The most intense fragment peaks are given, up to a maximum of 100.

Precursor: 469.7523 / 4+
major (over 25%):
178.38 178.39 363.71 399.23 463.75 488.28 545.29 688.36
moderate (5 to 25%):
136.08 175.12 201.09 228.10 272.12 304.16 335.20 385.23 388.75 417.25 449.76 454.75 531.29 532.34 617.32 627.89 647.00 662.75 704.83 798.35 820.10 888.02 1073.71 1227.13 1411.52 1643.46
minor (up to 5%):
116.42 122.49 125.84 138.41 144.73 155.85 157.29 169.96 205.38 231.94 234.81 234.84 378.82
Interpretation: (+304.21)-IGGHGAEYVAEALER [0.99]
Chemical formula: C76[13C]7H131N21[15N]2O26 | Precursor error: -0.5 ppm | Share of listed intensity explained: 59% | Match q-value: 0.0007 | Taxon: Mus musculus | Residues whose order the peaks leave open: I1-G3
Explained peaks: 136.08 -> imm. Y, 175.12 -> y1, 201.09 -> int AE, 272.12 -> int AEA, 304.16 -> y2, 335.20 -> b4++, 363.71 -> b5++, 399.23 -> b6++, 417.25 -> y3, 454.75 -> b7-H2O++, 463.75 -> b7++, 488.28 -> y4, 532.34 -> b3, 545.29 -> b8++, 617.32 -> y5, 688.36 -> y6

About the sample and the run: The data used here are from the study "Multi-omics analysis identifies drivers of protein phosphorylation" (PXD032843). organism=Mus musculus. Sample details: strain: Collaborative Cross strains (mixed in multiplex); material: kidney; treatment: fasted 6 hours; extract: Fe-NTA phosphopeptide enrichment; multiplexed samples: male and female mice of 58 Collaborative Cross strains plus pooled reference. Digestion of the proteins employed trypsin. Method used for fragmentation: HCD.